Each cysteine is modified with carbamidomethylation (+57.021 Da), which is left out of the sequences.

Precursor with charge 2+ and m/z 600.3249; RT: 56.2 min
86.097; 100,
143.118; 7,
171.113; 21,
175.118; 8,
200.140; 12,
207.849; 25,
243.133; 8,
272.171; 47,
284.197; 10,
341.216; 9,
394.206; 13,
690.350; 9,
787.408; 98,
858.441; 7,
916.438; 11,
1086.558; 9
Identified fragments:
175.118  y1 +R
690.350  y5
787.408  y6 +P
394.206  y6(2+)
916.438  y7 +E
1086.558  y9 +GL
171.113  b2 +LG
284.197  b3 +L
143.118  a2
243.133  int LE
86.097  imm L/I
Match: LGLEPWDITR
Probability correct: 0.99
PTMs: none | Formula: C55H86N14O16 | Calculated mass: 1198.6346 Da | Precursor error: +0.5 ppm | Intensity explained: 75% | Protein's organism: Amycolatopsis mediterranei | Observed mass: 1198.635 Da | Order taken from the database: W6-T9

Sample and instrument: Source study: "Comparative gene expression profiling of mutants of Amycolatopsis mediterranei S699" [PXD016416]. In terms of species, the sample is from Amycolatopsis mediterranei S699. Recorded for this sample: material: cells. The sample was digested using trypsin. Mass spectrometer used: Q Exactive.